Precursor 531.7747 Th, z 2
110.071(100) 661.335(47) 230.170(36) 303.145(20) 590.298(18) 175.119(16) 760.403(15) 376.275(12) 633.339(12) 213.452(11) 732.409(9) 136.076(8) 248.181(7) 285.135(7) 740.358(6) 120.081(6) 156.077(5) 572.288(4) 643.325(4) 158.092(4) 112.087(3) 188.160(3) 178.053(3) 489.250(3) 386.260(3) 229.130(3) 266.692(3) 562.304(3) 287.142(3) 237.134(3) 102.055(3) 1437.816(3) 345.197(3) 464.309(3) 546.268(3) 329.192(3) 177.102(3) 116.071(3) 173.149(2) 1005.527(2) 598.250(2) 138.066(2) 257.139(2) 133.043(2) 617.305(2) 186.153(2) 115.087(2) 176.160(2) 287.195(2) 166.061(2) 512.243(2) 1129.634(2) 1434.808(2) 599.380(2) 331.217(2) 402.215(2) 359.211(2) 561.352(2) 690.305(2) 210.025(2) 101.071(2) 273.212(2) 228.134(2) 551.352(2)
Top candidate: (tmt)-DGSTAVHF 0.95
Organism: Homo sapiens | Measured neutral mass: 1061.535 Da | Specificity: one end was not made by the enzyme
Annotated peaks: 110.071 = immonium H, 120.081 = immonium F, 230.170 = intact tag, 237.134 = internal VH, 285.135 = y2-H2O+, 303.145 = y2+, 345.197 = b1+, 402.215 = b2+, 489.250 = b3+, 562.304 = a4+, 572.288 = b4-H2O+, 590.298 = b4+, 633.339 = a5+, 643.325 = b5-H2O+, 661.335 = b5+, 732.409 = a6+, 760.403 = b6+

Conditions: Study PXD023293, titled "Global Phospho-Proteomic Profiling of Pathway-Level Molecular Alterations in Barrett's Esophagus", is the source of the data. The material is from Homo sapiens. Recorded for this sample: material: esophageal biopsy; multiplexed: Barrett's esophagus, paired adjacent normal and non-Barrett's control biopsies. The protein sample was treated with trypsin for digestion. Acquired on Q Exactive HF-X. Fragment m/z values are singly charged equivalents where a charge could be assigned, and as recorded otherwise.